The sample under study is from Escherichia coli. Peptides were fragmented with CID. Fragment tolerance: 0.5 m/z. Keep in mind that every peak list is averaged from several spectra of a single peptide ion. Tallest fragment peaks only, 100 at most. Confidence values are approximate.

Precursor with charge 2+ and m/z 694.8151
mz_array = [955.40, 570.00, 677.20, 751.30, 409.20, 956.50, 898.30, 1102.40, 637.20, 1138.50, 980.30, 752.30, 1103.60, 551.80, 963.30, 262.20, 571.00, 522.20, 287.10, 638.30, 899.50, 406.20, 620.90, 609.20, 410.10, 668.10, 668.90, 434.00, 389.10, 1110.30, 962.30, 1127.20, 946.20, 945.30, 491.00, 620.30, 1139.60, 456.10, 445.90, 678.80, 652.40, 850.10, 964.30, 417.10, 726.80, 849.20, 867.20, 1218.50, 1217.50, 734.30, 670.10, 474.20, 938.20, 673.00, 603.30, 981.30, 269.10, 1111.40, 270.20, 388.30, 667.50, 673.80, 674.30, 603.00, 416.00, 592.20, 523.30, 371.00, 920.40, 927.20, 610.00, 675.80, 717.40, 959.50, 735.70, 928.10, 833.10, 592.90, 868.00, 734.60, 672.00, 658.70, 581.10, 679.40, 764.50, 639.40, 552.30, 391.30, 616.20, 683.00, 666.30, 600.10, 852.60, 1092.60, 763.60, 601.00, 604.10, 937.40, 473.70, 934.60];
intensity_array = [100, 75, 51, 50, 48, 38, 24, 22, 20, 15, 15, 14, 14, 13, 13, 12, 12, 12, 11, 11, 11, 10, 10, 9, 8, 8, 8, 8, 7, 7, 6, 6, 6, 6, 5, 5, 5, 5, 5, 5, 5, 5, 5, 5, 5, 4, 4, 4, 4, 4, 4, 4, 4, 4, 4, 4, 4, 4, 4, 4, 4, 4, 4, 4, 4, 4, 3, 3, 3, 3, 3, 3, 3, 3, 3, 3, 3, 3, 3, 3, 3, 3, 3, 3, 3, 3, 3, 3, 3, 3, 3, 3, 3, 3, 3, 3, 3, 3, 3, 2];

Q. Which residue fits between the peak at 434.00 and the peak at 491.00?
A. The observed gap, 57.00, agrees with the residue mass of glycine (G), 57.02.

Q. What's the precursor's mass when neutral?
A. 1387.616 Da, the result of (m/z minus 1.00728) times 2.

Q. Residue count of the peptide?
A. Length: 12 residues.

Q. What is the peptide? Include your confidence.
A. GNDFGFNDIFSR, probability 99%

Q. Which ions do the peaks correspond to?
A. {"y2": 262.20, "b3-18": 269.10, "b3": 287.10, "a4": 406.20, "y3": 409.20, "y3 iso1": 410.10, "b4-18": 416.00, "b4-17": 417.10, "b4": 434.00, "b5-17": 474.20, "b5": 491.00, "y4": 522.20, "y4 iso1": 523.30, "y9(2+)": 551.80, "y10(2+)": 609.20, "y5": 637.20, "y6": 751.30, "b8-18": 849.20, "b8": 867.20, "y7": 898.30, "y8-18": 937.40, "y8": 955.40, "y8 iso1": 956.50, "b9-18": 962.30, "b9-17": 963.30, "b9-17 iso1": 964.30, "b9": 980.30, "b9 iso1": 981.30, "y9": 1102.40, "y9 iso1": 1103.60, "b10-17": 1110.30, "b10-17 iso1": 1111.40, "y10": 1217.50}